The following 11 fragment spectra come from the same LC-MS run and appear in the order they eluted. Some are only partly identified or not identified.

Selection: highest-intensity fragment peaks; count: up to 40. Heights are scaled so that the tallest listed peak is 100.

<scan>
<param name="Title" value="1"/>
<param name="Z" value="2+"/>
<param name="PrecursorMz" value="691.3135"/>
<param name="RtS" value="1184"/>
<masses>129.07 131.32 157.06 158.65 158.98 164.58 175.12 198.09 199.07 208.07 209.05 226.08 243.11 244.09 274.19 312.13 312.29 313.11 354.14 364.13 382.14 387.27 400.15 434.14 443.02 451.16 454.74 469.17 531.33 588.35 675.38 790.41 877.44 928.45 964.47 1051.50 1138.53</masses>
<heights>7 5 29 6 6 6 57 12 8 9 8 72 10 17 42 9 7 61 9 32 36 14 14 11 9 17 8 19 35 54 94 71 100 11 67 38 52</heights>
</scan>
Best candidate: Q(deam)NSSSSDSGGSIVR
How sure: fair
Close rivals: QN(deam)SSSSDSGGSIVR, speculative
The site of the modification is ambiguous.
Neutral mass: 1380.612 Da
Peak identities for the first candidate:
y1: 175.12
b2-H2O: 226.08
b2: 244.09
y2: 274.19
b3-H2O: 313.11
y3: 387.27
b4-H2O: 400.15
y5: 531.33
y6: 588.35
y7: 675.38
y8: 790.41
y9: 877.44
y10: 964.47
y11: 1051.50
y12: 1138.53

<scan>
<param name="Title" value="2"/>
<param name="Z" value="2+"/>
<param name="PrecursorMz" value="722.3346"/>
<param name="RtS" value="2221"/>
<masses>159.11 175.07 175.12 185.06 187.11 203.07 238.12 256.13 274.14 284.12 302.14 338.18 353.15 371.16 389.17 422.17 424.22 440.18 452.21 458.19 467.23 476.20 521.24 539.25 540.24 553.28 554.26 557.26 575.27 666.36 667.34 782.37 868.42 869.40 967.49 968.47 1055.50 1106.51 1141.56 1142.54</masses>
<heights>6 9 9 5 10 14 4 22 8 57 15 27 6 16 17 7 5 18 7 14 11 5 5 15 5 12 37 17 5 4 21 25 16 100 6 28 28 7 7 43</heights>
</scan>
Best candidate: DSVSSVSDISQ(deam)YR
How sure: firm
Precursor error: +1.5 ppm; Neutral mass: 1442.655 Da
Peak identities:
internal-SV-CO: 159.11
a2: 175.07
y1: 175.12
b2-H2O: 185.06
internal-SV: 187.11
b2: 203.07
a3: 274.14
b3-H2O: 284.12
b3: 302.14
y2: 338.18
b4-H2O: 371.16
b4: 389.17
b5-H2O: 458.19
y3: 467.23
b5: 476.20
y4: 554.26
b6-H2O: 557.26
b6: 575.27
y5: 667.34
y6: 782.37
y7: 869.40
y8: 968.47
y9: 1055.50
y10: 1142.54

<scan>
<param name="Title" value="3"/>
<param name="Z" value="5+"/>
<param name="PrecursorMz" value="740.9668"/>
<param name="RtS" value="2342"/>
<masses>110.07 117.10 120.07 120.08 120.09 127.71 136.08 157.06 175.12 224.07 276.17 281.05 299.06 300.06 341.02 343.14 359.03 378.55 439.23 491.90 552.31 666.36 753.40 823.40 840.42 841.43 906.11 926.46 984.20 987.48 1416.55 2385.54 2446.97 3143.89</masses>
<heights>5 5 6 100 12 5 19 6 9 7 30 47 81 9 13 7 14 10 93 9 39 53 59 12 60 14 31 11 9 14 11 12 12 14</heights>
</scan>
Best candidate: KQEIKRLSTEHSSVSEYHPADGYAFSSNIYTR
How sure: good
Precursor error: +1.6 ppm; Neutral mass: 3699.798 Da
Peak identities:
immonium H: 110.07
immonium F: 120.08
immonium Y: 136.08
y1: 175.12
y2: 276.17
y3: 439.23
y4: 552.31
y5: 666.36
y6: 753.40
y7-NH3: 823.40
y7: 840.42
y8: 987.48

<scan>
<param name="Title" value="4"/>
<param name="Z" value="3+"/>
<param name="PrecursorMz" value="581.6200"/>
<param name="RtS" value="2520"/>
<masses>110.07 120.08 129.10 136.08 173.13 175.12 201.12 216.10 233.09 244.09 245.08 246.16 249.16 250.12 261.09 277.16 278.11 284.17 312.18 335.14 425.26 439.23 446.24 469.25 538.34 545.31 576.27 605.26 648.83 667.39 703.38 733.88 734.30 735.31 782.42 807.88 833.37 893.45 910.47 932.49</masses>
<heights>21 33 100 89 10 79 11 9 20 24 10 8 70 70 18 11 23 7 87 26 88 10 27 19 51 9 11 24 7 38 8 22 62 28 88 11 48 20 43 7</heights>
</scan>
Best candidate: KSQ(deam)MEEVQDELIHR
How sure: firm
Precursor error: +4.4 ppm; Neutral mass: 1741.838 Da
Peak identities:
immonium H: 110.07
y1: 175.12
internal-QD-CO: 216.10
internal-QD: 244.09
internal-DE: 245.08
internal-Q(deam)M: 261.09
y2: 312.18
y3: 425.26
y4: 538.34
b5: 605.26
y5: 667.39
b6: 734.30
y6: 782.42
y13^2: 807.88
b7: 833.37
y7-NH3: 893.45
y7: 910.47

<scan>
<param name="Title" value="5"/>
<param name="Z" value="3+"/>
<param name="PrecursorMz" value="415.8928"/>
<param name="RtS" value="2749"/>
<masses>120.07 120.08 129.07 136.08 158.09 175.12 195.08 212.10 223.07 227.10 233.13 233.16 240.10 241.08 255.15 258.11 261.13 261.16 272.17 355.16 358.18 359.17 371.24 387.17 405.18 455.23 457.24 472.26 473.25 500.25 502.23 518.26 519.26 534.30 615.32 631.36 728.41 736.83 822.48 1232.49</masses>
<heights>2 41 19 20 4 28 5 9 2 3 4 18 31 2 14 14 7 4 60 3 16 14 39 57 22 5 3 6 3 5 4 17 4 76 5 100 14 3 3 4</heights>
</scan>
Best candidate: EQFIPPYVPR
How sure: firm
Precursor error: +1.0 ppm; Neutral mass: 1244.657 Da
Peak identities:
immonium F: 120.08
immonium Y: 136.08
y1-NH3: 158.09
y1: 175.12
internal-FI-CO: 233.16
b2-H2O: 240.10
b2-NH3: 241.08
y2-NH3: 255.15
b2: 258.11
internal-FI: 261.16
y2: 272.17
internal-PPY: 358.18
y3: 371.24
b3-H2O: 387.17
b3: 405.18
b4-H2O: 500.25
b4: 518.26
y4: 534.30
b5: 615.32
y5: 631.36
y6: 728.41

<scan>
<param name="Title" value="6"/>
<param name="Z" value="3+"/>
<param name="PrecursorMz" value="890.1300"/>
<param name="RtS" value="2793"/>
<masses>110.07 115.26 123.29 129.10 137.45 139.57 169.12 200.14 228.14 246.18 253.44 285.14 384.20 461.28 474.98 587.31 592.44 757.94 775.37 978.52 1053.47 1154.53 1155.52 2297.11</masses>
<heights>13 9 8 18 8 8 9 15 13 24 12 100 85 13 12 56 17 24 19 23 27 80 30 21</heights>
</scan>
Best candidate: FHVPRQNVPVINITYDSTPEDVK
How sure: good
Precursor error: +0.9 ppm; Neutral mass: 2667.368 Da
Peak identities:
immonium H: 110.07
y1-H2O: 129.10
internal-IN-CO: 200.14
internal-IN: 228.14
y2: 246.18
b2: 285.14
b3: 384.20
y5: 587.31
b13^2: 757.94
b8: 978.52
y9: 1053.47
y10: 1154.53

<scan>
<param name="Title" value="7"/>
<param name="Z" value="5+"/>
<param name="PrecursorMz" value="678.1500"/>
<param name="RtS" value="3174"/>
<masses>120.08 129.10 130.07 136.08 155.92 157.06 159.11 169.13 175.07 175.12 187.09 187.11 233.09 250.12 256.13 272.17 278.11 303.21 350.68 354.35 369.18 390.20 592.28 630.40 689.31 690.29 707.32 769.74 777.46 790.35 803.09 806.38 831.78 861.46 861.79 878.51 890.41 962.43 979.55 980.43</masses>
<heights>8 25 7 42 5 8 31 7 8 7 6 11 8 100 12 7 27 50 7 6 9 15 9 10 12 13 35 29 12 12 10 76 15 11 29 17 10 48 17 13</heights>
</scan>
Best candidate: NYARDSVSSVSDISQYRVEHLTTFVLDRK isolated at M+1
How sure: good
Neutral mass: 3385.714 Da (M+1 peak)
Peak identities:
immonium F: 120.08
y1-H2O: 129.10
immonium Y: 136.08
internal-SS-H2O: 157.06
internal-SV-CO: 159.11
internal-SS: 175.07
internal-SV: 187.11
a2: 250.12
b2: 278.11
y2: 303.21
y5: 630.40
b6-H2O: 689.31
b6-NH3: 690.29
b6: 707.32
y19^3: 769.74
y6: 777.46
b7: 806.38
y21^3: 831.78
y7: 878.51
b9-H2O: 962.43
y8: 979.55
b9: 980.43

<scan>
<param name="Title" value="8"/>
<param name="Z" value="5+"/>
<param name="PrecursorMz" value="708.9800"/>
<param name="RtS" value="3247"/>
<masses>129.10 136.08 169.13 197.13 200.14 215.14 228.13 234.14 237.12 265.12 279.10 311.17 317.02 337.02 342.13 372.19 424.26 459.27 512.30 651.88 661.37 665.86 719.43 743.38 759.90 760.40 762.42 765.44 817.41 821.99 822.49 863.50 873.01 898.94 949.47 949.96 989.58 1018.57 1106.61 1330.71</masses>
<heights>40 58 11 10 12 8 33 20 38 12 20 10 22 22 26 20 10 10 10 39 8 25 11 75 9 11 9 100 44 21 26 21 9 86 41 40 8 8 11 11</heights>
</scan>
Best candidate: KFHVPRQNVPVINITYDSTPEDVKTWLQSK isolated at M+1
How sure: good
Neutral mass: 3539.864 Da (M+1 peak)
Peak identities:
y1-H2O: 129.10
immonium Y: 136.08
internal-VP-CO: 169.13
internal-VP: 197.13
internal-IN-CO: 200.14
internal-IT: 215.14
internal-IN: 228.13
y2: 234.14
internal-TY: 265.12
internal-YD: 279.10
internal-NVP: 311.17
internal-PED: 342.13
internal-PVIN: 424.26
b4: 512.30
b11^2: 651.88
y5: 661.37
y11^2: 665.86
y13^2: 759.90
y13^2 isotope: 760.40
y6: 762.42
y14^2: 817.41
b14^2: 821.99
b14^2 isotope: 822.49
b15-H2O^2: 863.50
y15^2: 898.94
y16^2: 949.47
y8: 989.58
b9: 1106.61
y11: 1330.71

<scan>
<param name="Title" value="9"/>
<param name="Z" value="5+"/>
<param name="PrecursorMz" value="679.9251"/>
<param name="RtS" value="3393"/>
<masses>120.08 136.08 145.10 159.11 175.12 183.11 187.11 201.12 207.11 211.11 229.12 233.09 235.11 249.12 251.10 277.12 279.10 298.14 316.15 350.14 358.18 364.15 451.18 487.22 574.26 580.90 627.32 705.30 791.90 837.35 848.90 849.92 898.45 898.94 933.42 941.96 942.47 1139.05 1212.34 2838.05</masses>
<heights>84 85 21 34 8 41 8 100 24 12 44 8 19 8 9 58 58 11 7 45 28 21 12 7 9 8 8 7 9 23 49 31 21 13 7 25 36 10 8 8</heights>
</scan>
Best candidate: EVFESMNLTAYDLSVDTLDVHADRNTFHR
How sure: tentative
Neutral mass: 3394.589 Da
Peak identities:
immonium F: 120.08
immonium Y: 136.08
internal-SV-CO: 159.11
y1: 175.12
internal-SV: 187.11
a2: 201.12
internal-AY-CO: 207.11
b2-H2O: 211.11
b2: 229.12
internal-AY: 235.11
internal-TF: 249.12
internal-YD-CO: 251.10
internal-FE: 277.12
internal-YD: 279.10
internal-DLS-H2O: 298.14
internal-DLS: 316.15
internal-AYD: 350.14
b3-H2O: 358.18
internal-FES: 364.15
internal-TAYD: 451.18
b4-H2O: 487.22
b5-H2O: 574.26
b6-H2O: 705.30
b7: 837.35
y14^2: 848.90
y15^2: 898.45
y16^2: 941.96
y16^2 isotope: 942.47

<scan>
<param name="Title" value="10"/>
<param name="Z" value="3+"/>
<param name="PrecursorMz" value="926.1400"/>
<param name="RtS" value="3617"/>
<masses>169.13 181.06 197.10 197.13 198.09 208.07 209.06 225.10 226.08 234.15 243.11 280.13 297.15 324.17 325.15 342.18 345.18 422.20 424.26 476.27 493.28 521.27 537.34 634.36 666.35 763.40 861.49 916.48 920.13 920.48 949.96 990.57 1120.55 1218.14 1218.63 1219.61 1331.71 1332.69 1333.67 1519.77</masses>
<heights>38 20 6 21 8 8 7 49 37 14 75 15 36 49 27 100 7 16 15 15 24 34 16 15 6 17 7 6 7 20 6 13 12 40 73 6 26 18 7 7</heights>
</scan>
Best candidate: QNVPVINITYDSTPEDVKTWLQ(deam)SK
How sure: good
Precursor error: +0.5 ppm; Neutral mass: 2775.398 Da
Peak identities:
internal-VP-CO: 169.13
internal-VP: 197.13
b2-H2O: 225.10
b2-NH3: 226.08
y2: 234.15
b2: 243.11
b3-H2O: 324.17
b3-NH3: 325.15
b3: 342.18
y3-H2O: 345.18
b4-NH3: 422.20
internal-PVIN: 424.26
y4: 476.27
b5-NH3: 521.27
internal-PVINI: 537.34
b6-NH3: 634.36
y11^2: 666.35
y6: 763.40
b8-NH3: 861.49
precursor-H2O^3: 920.13
precursor-NH3^3: 920.48
y16^2: 949.96
y8: 990.57
y13: 1519.77

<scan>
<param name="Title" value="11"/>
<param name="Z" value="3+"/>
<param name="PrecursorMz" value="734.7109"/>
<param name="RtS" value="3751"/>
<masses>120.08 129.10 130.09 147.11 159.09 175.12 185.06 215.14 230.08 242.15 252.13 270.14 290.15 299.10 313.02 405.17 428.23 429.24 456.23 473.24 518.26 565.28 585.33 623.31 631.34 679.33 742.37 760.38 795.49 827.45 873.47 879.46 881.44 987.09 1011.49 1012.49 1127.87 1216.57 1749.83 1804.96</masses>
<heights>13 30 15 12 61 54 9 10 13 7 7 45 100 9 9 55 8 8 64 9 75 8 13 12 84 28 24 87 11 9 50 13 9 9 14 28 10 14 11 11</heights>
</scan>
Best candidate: NN(deam)SELSVLKDDILEILDDR
How sure: tentative
Close rivals: N(deam)NSELSVLKDDILEILDDR, tentative
The site of the modification is ambiguous.
Neutral mass: 2201.111 Da
Peak identities for the first candidate:
y1: 175.12
b2: 230.08
y2: 290.15
b3-H2O: 299.10
y3: 405.17
y7-H2O^2: 428.23
internal-ELSV: 429.24
y4: 518.26
y5: 631.34
y6-H2O: 742.37
y6: 760.38
y7: 873.47
b11: 1216.57

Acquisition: Organism(s): Homo sapiens. Enzyme: trypsin. Fragmentation type: HCD.